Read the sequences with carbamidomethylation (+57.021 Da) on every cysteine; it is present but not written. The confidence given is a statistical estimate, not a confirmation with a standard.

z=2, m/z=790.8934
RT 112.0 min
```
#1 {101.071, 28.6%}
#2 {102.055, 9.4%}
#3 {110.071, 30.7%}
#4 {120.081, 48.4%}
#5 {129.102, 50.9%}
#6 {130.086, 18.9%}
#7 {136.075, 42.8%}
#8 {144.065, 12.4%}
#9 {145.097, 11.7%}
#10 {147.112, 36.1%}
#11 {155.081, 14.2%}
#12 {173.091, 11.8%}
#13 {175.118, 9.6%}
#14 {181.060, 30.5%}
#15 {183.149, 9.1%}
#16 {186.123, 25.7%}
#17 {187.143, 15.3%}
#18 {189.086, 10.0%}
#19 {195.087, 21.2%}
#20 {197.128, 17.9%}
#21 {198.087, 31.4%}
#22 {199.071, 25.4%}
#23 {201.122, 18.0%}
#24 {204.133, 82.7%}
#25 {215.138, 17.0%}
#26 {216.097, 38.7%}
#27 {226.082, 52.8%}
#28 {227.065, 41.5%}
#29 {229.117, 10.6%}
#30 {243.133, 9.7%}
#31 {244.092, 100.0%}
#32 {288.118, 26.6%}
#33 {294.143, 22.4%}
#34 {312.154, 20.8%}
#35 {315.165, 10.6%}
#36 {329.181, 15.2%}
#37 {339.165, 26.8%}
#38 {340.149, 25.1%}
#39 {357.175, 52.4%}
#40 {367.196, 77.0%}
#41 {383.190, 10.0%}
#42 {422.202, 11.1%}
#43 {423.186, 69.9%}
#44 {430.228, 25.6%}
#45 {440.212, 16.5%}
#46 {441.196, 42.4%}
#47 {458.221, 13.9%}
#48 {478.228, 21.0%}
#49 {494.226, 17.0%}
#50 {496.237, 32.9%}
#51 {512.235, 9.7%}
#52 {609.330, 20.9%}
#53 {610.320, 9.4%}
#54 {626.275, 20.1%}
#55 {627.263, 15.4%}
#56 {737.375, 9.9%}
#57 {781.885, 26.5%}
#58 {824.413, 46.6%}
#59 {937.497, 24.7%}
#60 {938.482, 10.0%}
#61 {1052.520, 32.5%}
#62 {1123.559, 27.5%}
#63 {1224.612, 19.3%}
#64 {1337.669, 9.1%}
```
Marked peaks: 101.071 is a1; 102.055 is imm. E; 129.102 is y1-H2O; 130.086 is y1-NH3; 136.075 is imm. Y; 145.097 is internal TA-CO; 147.112 is y1; 155.081 is internal TA-H2O; 173.091 is internal TA; 186.123 is y2-H2O; 187.143 is internal LT-CO; 197.128 is internal LT-H2O; 201.122 is internal LS; 204.133 is y2; 215.138 is internal LT; 216.097 is a2; 226.082 is b2-H2O; 227.065 is b2-NH3; 229.117 is internal DL; 243.133 is internal LE; 244.092 is b2; 288.118 is internal TAD; 329.181 is a3; 339.165 is b3-H2O; 340.149 is b3-NH3; 357.175 is b3; 367.196 is y3; 430.228 is a4; 440.212 is b4-H2O; 441.196 is b4-NH3; 458.221 is b4; 478.228 is y4-H2O; 496.237 is y4; 512.235 is b5-NH3; 609.330 is y5; 626.275 is b6-H2O; 627.263 is b6-NH3; 737.375 is y6; 781.885 is precursor-H2O++; 824.413 is y7; 937.497 is y8; 1052.520 is y9; 1123.559 is y10; 1224.612 is y11
Top candidate: QDLTADLSQLEYGK - 99%
Chemical formula: C68H109N17O26
Mass error: -0.5 ppm
Backbone bonds with an ion: 12 of 13
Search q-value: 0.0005
Measured neutral mass: 1579.772 Da
Order not shown by the fragments: Q1-D2

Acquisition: Protein cleavage by trypsin. The measurements used Q Exactive as the mass spectrometer and HCD for fragmentation.